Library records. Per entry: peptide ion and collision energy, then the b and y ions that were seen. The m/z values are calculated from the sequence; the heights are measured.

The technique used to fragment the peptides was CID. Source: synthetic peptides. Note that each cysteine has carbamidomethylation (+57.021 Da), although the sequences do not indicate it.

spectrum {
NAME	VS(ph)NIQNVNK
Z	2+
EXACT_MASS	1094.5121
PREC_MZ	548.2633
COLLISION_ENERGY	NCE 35
mz|rel. int. [%]|ion
267.074|3|b2
358.208|2|y6^2
381.117|2|b3
415.230|4|y7^2
498.729|100|y8^2
715.410|16|y6
829.453|1|y7
}

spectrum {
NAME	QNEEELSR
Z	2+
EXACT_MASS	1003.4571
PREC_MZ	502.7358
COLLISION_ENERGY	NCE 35
mz|rel. int. [%]|ion
175.119|27|y1
243.109|10|b2
252.642|7|y4^2
262.151|100|y2
317.164|4|y5^2
372.151|19|b3
375.235|90|y3
381.685|33|y6^2
438.707|11|y7^2
630.237|13|b5
633.320|37|y5
743.321|7|b6
762.363|36|y6
830.353|12|b7
876.406|7|y7
}

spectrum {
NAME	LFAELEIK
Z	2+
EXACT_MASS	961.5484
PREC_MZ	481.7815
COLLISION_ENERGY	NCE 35
mz|rel. int. [%]|ion
260.197|4|y2
261.160|30|b2
332.197|4|b3
389.239|2|y3
425.239|2|y7^2
461.239|3|b4
502.324|4|y4
574.324|1|b5
631.366|8|y5
702.403|100|y6
703.366|30|b6
816.450|2|b7
849.472|7|y7
}

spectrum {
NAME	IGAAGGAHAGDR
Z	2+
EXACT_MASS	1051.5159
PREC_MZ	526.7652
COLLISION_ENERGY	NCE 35
mz|rel. int. [%]|ion
171.113|5|b2
175.119|13|y1
242.150|12|b3
313.187|8|b4
313.654|2|y6^2
342.165|11|y7^2
347.167|18|y3
370.208|20|b5
382.196|1|b10^2
406.194|63|y9^2
418.204|29|y4
427.230|7|b6
439.709|6|b11^2
441.712|87|y10^2
470.223|100|y11^2
498.267|13|b7
555.263|32|y5
626.300|15|y6
635.326|23|b8
683.322|42|y7
706.363|21|b9
740.343|68|y8
811.381|15|y9
878.411|26|b11
882.418|4|y10
939.439|4|y11
}

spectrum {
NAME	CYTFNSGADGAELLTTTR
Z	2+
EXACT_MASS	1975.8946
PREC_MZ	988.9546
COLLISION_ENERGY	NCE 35
mz|rel. int. [%]|ion
324.101|12|b2
377.214|26|y3
425.149|23|b3
478.262|100|y4
572.217|5|b4
574.301|14|y11^2
591.346|67|y5
686.260|16|b5
703.350|5|y14^2
704.430|63|y6
773.292|12|b6
776.884|5|y15^2
827.408|26|y16^2
830.314|5|b7
833.473|60|y7
901.351|9|b8
904.510|16|y8
908.939|9|y17^2
961.531|93|y9
1016.378|23|b9
1073.399|5|b10
1076.558|81|y10
1144.436|12|b11
1147.595|30|y11
1204.617|84|y12
1273.479|26|b12
1291.649|84|y13
1386.563|19|b13
1405.692|70|y14
1499.647|30|b14
1552.760|33|y15
1600.695|9|b15
1653.808|28|y16
}

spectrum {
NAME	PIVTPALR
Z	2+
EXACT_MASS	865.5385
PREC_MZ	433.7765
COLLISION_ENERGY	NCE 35
mz|rel. int. [%]|ion
175.119|1|y1
211.144|37|b2
310.213|14|b3
411.260|10|b4
456.293|24|y4
557.341|37|y5
656.409|100|y6
769.493|5|y7
}

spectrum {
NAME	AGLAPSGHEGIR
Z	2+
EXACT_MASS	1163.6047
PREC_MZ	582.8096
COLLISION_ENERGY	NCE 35
mz|rel. int. [%]|ion
175.119|1|y1
242.150|14|b3
313.187|12|b4
345.224|3|y3
378.193|2|y7^2
410.240|1|b5
426.720|54|y8^2
462.238|36|y9^2
474.267|4|y4
497.272|2|b6
518.780|9|y10^2
547.291|8|y11^2
554.293|3|b7
611.326|3|y5
668.347|5|y6
691.352|2|b8
755.379|5|y7
820.395|3|b9
852.432|100|y8
923.469|5|y9
990.500|3|b11
}

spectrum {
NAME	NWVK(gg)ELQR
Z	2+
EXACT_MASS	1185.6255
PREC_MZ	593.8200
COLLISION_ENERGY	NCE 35
mz|rel. int. [%]|ion
175.119|5|y1
273.156|32|y4^2
301.130|38|b2
303.178|17|y2
394.225|4|y5^2
400.198|43|b3
416.262|16|y3
443.759|23|y6^2
536.799|55|y7^2
545.304|47|y4
642.336|8|b4
771.378|6|b5
787.442|100|y5
884.462|11|b6
886.510|94|y6
1012.521|13|b7
}

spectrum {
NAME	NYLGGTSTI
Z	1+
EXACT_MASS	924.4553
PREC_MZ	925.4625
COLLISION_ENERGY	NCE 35
mz|rel. int. [%]|ion
278.114|3|b2
320.182|2|y3
391.198|14|b3
421.229|1|y4
448.219|12|b4
478.251|8|y5
505.241|10|b5
535.272|51|y6
606.288|52|b6
648.356|100|y7
693.320|23|b7
794.368|46|b8
811.420|16|y8
}

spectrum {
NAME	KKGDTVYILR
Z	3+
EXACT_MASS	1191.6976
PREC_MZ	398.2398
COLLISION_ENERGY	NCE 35
mz|rel. int. [%]|ion
175.119|7|y1
201.147|4|y3^2
215.126|1|b4^2
257.197|2|b2
282.679|47|y4^2
288.203|23|y2
315.184|59|b6^2
332.213|3|y5^2
382.737|19|y6^2
401.287|4|y3
429.246|5|b4
440.250|1|y7^2
453.258|7|b8^2
509.800|2|b9^2
530.293|4|b5
532.809|2|y9^2
564.350|100|y4
629.362|20|b6
792.425|1|b7
}

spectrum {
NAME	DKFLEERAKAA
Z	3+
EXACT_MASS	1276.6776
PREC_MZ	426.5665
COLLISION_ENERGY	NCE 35
mz|rel. int. [%]|ion
161.092|4|y2
244.129|7|b2
258.666|6|y5^2
323.188|93|y6^2
360.224|1|y4
381.687|3|b6^2
391.198|14|b3
444.251|42|y8^2
459.738|2|b7^2
495.256|2|b8^2
504.282|3|b4
516.325|1|y5
517.785|100|y9^2
559.304|6|b9^2
581.833|2|y10^2
594.822|9|b10^2
633.324|14|b5
645.368|3|y6
774.410|7|y7
}

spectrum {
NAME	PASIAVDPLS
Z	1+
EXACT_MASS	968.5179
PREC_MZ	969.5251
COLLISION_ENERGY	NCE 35
mz|rel. int. [%]|ion
316.187|4|y3
369.213|4|b4
431.214|4|y4
440.250|14|b5
530.282|1|y5
539.319|26|b6
601.319|4|y6
654.346|100|b7
714.403|4|y7
751.398|7|b8
801.435|5|y8
864.483|73|b9
}